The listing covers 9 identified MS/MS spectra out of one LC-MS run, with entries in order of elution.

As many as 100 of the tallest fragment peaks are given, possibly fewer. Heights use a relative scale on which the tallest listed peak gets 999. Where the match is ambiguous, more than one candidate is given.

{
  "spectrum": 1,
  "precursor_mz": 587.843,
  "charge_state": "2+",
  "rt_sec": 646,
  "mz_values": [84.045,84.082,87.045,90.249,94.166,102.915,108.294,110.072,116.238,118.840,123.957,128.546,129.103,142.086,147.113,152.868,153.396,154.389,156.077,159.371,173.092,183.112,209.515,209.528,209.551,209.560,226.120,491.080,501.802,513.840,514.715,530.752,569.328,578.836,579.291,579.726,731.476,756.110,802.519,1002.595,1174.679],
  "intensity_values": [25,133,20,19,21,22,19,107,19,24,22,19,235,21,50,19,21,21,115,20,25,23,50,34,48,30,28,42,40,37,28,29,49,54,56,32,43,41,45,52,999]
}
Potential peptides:
1. ATAEAKISKQK, probability 0.90
Modifications: none; Molecular formula: C50H91N15O17; Explained intensity: 63%; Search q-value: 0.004; Protein match: Protein FAM161B (FAM161B, Q96MY7); Neutral mass: 1173.671 Da
Identified fragments: {"y1": 147.113, "y6": 731.476, "y7": 802.519, "y9": 1002.595, "y9^2+": 501.802, "b2": 173.092, "y1-18": 129.103, "b3-18": 226.120, "precursor-18^2+": 578.836, "precursor": 1174.679, "imm(E-18)": 84.045, "imm(K-17)": 84.082}

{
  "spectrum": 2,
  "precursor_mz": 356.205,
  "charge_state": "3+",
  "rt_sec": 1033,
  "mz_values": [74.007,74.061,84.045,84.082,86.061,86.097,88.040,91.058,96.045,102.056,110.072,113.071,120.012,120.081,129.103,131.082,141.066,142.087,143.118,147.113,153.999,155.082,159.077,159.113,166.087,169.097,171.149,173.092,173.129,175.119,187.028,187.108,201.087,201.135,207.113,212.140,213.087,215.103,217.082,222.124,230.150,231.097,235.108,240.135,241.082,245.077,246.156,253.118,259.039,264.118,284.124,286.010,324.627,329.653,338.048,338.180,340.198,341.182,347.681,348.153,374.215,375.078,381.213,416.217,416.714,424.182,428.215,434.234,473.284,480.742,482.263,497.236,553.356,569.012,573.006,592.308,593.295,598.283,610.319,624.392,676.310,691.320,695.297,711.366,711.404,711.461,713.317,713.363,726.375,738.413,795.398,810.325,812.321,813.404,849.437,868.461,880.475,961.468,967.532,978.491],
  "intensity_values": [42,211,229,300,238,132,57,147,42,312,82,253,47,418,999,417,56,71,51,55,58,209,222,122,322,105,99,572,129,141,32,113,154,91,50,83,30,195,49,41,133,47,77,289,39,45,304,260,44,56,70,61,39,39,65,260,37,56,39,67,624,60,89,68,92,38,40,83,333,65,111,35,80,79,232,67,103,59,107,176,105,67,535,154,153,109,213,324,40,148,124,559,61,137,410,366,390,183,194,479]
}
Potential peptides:
1. VVDEAHRLK, probability 0.90
Modifications: none; Molecular formula: C46H79N15O14; Explained intensity: 20%; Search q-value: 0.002; Neutral mass: 1065.593 Da
Identified fragments: {"y1": 147.113, "y1^2+": 74.061, "y4": 553.356, "y5": 624.392, "y7": 868.461, "y8": 967.532, "y1-18": 129.103, "a2": 171.149, "imm(E-18)": 84.045, "imm(K-17)": 84.082, "imm(L/I)": 86.097, "imm(D)": 88.040, "imm(E)": 102.056, "imm(H)": 110.072}

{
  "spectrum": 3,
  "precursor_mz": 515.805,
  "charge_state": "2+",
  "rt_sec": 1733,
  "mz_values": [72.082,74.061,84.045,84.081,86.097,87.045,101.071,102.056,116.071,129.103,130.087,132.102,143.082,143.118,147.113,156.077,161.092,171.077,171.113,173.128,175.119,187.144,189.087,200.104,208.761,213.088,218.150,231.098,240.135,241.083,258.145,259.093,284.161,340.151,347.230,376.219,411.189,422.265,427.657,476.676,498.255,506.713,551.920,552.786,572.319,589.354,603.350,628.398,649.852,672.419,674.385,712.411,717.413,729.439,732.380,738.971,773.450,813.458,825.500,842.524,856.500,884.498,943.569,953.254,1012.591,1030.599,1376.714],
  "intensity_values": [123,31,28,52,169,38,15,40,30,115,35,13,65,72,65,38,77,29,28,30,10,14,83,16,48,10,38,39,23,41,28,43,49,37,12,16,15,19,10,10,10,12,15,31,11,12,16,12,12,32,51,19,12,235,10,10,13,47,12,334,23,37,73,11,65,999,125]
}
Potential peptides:
1. STLGGRLQAK, probability 0.99
Modifications: none; Molecular formula: C43H79N15O14; Explained intensity: 67%; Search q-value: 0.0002; Protein match: Cyclin-G-associated kinase (GAK, O14976); Neutral mass: 1029.595 Da
Identified fragments: {"y1": 147.113, "y2": 218.150, "y6": 672.419, "y7": 729.439, "y8": 842.524, "y9": 943.569, "b2": 189.087, "b6": 572.319, "b8": 813.458, "b9": 884.498, "y1-18": 129.103, "y1-17": 130.087, "y7-17": 712.411, "y8-17": 825.500, "b2-18": 171.077, "b3-18": 284.161, "a2": 161.092, "a9": 856.500, "precursor": 1030.599, "imm(T)": 74.061, "imm(Q-17)": 84.045, "imm(K-17)": 84.081, "imm(L/I)": 86.097, "imm(Q)": 101.071}
Probable co-eluting peptide: EEVAQQKSL, 2+, precursor 516.27. Ions: y1 132.102, b2 259.093, y3 347.230, y5 603.350, y6 674.385, y7 773.450

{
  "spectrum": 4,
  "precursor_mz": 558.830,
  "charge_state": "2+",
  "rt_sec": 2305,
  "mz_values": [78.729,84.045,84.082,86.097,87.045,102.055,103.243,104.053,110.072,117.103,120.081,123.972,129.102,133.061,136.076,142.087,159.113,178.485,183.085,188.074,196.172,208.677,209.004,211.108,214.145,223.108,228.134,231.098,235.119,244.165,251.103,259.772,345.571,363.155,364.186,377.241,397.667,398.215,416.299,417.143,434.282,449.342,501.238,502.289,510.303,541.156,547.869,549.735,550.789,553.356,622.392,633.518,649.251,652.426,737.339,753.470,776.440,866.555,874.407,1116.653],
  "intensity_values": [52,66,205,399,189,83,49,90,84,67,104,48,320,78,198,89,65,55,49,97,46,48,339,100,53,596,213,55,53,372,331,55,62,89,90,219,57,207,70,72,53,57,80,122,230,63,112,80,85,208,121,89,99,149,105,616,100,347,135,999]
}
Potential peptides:
1. SYLTVHKRI, probability 0.99
Modifications: none; Molecular formula: C51H85N15O13; Explained intensity: 48%; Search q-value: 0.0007; Neutral mass: 1115.645 Da
Identified fragments: {"y3": 416.299, "y4": 553.356, "y5": 652.426, "y6": 753.470, "y6^2+": 377.241, "y7": 866.555, "b2": 251.103, "b3": 364.186, "a2": 223.108, "precursor": 1116.653, "imm(K-17)": 84.082, "imm(L/I)": 86.097, "imm(H)": 110.072, "imm(Y)": 136.076}

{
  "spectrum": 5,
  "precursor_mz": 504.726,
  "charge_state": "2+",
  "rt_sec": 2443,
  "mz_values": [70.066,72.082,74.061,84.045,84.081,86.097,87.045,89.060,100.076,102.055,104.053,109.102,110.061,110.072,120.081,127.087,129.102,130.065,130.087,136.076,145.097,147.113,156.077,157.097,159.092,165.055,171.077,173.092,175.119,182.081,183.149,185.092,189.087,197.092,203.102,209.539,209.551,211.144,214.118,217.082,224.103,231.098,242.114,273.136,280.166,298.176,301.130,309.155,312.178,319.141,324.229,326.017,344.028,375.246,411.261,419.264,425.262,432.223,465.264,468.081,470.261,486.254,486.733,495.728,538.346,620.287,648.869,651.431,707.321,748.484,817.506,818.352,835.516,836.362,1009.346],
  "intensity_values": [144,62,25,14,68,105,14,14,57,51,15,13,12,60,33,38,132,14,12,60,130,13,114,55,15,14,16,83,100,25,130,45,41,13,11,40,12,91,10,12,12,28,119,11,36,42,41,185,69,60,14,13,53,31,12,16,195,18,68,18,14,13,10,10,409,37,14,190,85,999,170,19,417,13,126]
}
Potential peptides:
1. ATESGMLYH, probability 0.90
Modifications: none; Molecular formula: C43H65N11O15S; Explained intensity: 17%; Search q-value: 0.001; Protein match: Nuclear pore complex protein Nup88 (NUP88, Q99567); Neutral mass: 1007.437 Da
Identified fragments: {"y1": 156.077, "y2": 319.141, "y3": 432.223, "y5": 620.287, "y6": 707.321, "y7": 836.362, "b2": 173.092, "y2-18": 301.130, "y7-18": 818.352, "a2": 145.097, "imm(T)": 74.061, "imm(E-18)": 84.045, "imm(L/I)": 86.097, "imm(E)": 102.055, "imm(M)": 104.053, "imm(H)": 110.072, "imm(Y)": 136.076}
Probable co-eluting peptide: ATSPIIIHR, 2+, precursor 504.30. Ions: y1 175.119, y2 312.178, y3 425.262, b5 470.261, y4 538.346, y5 651.431, y6 748.484, y7 835.516

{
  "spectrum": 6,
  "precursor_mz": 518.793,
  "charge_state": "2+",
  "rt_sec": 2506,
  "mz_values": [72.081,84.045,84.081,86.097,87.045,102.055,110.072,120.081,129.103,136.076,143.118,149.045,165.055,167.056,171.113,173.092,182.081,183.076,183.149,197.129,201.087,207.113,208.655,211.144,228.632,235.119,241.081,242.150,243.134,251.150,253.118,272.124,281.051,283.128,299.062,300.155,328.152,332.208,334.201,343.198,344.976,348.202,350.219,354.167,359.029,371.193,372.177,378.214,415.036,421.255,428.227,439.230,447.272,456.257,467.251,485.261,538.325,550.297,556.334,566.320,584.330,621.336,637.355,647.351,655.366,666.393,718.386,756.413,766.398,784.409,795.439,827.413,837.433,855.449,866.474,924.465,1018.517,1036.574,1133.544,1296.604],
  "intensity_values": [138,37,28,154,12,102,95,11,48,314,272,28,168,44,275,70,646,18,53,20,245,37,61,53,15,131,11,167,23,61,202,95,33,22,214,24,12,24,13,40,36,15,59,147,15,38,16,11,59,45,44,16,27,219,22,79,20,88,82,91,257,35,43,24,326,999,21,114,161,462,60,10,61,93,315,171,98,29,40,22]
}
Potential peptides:
1. AVAEPLPSPR, probability 0.90
Modifications: none; Molecular formula: C46H77N13O14; Explained intensity: 34%; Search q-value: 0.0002; Protein match: SH3 and multiple ankyrin repeat domains protein 3 (SHANK3, Q9BYB0); Neutral mass: 1035.571 Da
Identified fragments: {"y4": 456.257, "y6": 666.393, "y7": 795.439, "y8": 866.474, "b2": 171.113, "b3": 242.150, "b4": 371.193, "y4-17": 439.230, "a2": 143.118, "a4": 343.198, "precursor": 1036.574, "internal VAE": 300.155, "imm(V)": 72.081, "imm(E-18)": 84.045, "imm(L/I)": 86.097, "imm(E)": 102.055}
Probable co-eluting peptide: HPHLVAEAY, 2+, precursor 518.76. Ions: y1 182.081, b2 235.119, y2 253.118, b3 372.177, b4 485.261, b5 584.330, b6 655.366, b7 784.409, b8 855.449

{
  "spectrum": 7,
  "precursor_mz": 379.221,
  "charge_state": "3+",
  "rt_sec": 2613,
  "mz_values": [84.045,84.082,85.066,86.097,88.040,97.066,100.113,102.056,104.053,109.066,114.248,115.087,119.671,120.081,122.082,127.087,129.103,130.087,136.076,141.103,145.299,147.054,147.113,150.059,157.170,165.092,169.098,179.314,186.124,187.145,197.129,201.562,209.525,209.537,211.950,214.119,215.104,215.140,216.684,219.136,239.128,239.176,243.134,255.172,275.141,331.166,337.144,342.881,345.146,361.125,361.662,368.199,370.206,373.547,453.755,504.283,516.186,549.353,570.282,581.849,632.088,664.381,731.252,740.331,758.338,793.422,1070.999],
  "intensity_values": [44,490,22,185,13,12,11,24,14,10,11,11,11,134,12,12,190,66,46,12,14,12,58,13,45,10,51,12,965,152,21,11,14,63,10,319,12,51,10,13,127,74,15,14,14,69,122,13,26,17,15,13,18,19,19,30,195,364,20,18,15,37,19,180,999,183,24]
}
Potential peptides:
1. KTLEDFRVK, probability 0.99
Modifications: none; Molecular formula: C51H86N14O15; Explained intensity: 32%; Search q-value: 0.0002; Protein match: Endoplasmic reticulum-Golgi intermediate compartment protein 3 (ERGIC3, Q9Y282); Neutral mass: 1134.641 Da
Identified fragments: {"y1": 147.113, "y4": 549.353, "y5": 664.381, "y6": 793.422, "y7^2+": 453.755, "y8^2+": 504.283, "y1-18": 129.103, "y1-17": 130.087, "b5-17": 570.282, "precursor-17^3+": 373.547, "imm(E-18)": 84.045, "imm(K-17)": 84.082, "imm(L/I)": 86.097, "imm(D)": 88.040, "imm(E)": 102.056, "imm(F)": 120.081}

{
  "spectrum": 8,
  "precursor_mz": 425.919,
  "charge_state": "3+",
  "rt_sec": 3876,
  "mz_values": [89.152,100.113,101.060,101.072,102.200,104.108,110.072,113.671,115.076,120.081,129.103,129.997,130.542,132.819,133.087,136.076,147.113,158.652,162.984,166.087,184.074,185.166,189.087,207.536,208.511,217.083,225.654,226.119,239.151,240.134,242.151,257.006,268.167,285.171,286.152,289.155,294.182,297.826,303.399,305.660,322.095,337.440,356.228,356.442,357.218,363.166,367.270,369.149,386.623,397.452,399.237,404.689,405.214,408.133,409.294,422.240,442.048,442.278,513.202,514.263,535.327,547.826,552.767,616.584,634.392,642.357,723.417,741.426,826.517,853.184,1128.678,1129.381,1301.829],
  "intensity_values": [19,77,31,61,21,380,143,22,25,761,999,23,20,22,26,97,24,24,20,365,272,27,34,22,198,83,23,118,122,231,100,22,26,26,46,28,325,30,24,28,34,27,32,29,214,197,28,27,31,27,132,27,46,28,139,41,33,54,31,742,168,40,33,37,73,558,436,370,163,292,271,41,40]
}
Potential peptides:
1. RELDKVLQKF, probability 0.99
Modifications: none; Molecular formula: C58H98N16O16; Explained intensity: 45%; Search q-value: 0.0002; Protein match: E3 ubiquitin-protein transferase RMND5B (RMND5B, Q96G75); Neutral mass: 1274.735 Da
Identified fragments: {"y1": 166.087, "y2": 294.182, "y3": 422.240, "y4": 535.327, "y4^2+": 268.167, "y5": 634.392, "b2": 286.152, "b3": 399.237, "b4": 514.263, "b5": 642.357, "b6": 741.426, "y3-17": 405.214, "b6-18": 723.417, "internal LQ": 242.151, "imm(Q)": 101.072, "imm(F)": 120.081}

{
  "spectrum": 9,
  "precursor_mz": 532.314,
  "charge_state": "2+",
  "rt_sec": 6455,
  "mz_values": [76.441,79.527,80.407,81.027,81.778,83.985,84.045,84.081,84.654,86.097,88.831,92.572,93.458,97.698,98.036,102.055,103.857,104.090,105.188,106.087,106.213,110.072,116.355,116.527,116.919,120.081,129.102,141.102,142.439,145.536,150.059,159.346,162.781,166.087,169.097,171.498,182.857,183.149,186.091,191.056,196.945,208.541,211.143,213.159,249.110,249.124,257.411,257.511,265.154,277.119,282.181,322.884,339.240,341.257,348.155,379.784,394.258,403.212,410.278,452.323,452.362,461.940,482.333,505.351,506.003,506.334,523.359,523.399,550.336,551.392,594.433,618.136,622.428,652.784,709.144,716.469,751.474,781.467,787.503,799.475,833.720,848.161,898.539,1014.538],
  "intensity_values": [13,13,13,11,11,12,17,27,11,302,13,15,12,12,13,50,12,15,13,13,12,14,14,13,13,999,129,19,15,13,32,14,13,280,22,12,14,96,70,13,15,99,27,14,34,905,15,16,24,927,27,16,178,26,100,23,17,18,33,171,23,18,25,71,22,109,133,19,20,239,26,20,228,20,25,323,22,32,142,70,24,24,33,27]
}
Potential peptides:
1. FEAPIKLVF, probability 0.99
Modifications: none; Molecular formula: C54H82N10O12; Explained intensity: 77%; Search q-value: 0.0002; Protein match: Signal peptide peptidase (HM13, Q8TCT9); Neutral mass: 1062.613 Da
Identified fragments: {"y1": 166.087, "y2": 265.154, "y4": 506.334, "y6": 716.469, "y7": 787.503, "y7^2+": 394.258, "b2": 277.119, "b3": 348.155, "b7": 799.475, "b8": 898.539, "b7-18": 781.467, "a2": 249.124, "internal AP-28": 141.102, "internal AP": 169.097, "internal PI-28": 183.149, "internal PI": 211.143, "internal LV": 213.159, "internal API": 282.181, "internal PIK": 339.240, "internal KLV": 341.257, "internal APIK": 410.278, "internal PIKL": 452.323, "internal PIKLV": 551.392, "imm(E-18)": 84.045, "imm(K-17)": 84.081, "imm(L/I)": 86.097, "imm(E)": 102.055, "imm(F)": 120.081}

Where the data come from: In terms of species, the sample is from Homo sapiens. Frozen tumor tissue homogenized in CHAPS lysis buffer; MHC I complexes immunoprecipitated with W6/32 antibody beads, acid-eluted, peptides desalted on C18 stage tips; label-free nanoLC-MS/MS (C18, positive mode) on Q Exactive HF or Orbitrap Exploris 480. Experimental condition: material: lung tumor tissue; clinical group: non-small cell lung carcinoma; extract: MHC class I immunoprecipitation (W6/32), eluted peptides. No enzymatic digestion preceded the measurement of these peptides.